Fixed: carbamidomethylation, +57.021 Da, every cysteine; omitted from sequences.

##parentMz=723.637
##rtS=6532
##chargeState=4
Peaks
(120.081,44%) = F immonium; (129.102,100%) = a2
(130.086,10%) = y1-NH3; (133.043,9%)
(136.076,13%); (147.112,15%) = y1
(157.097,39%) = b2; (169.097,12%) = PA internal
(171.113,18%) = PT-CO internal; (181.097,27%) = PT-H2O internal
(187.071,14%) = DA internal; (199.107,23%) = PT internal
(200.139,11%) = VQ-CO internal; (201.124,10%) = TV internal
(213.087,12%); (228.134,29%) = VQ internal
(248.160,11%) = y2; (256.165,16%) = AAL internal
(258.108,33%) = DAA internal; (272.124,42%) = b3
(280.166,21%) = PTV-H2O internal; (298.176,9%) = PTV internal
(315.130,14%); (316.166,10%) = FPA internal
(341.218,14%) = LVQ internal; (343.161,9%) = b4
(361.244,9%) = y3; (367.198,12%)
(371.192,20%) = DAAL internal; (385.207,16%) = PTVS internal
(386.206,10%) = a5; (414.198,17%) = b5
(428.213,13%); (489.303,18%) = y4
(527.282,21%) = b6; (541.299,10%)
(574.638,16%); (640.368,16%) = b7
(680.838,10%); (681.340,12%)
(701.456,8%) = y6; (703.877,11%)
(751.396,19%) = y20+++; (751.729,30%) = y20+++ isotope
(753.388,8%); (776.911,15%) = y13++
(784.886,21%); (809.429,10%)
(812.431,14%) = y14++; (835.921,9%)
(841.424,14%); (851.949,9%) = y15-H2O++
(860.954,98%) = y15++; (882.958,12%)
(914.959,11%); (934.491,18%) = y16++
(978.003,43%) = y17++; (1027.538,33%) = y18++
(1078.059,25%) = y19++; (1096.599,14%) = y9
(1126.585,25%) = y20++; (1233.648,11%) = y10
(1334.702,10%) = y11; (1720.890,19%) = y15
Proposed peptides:
1. GVDAALLPTVSFPAFATHEEHLVQLTK	0.99
Mods: none; Chemical formula: C133H207N33O39; Explained intensity: 82%; From protein: Phosphorylase b kinase regulatory subunit (LOC113493277, A0A7E5VFB3); Position in protein: 278-304; Taxon: Trichoplusia ni; Observed mass: 2890.519 Da; Residues the ladder does not order: G1-V2, F15-A16, E19-H21, L22-V23

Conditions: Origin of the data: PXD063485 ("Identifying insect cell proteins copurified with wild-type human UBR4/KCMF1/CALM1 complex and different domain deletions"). Species of origin: Trichoplusia ni. Digest: trypsin. Instrument used: Orbitrap Exploris 480. Fragmentation used: HCD.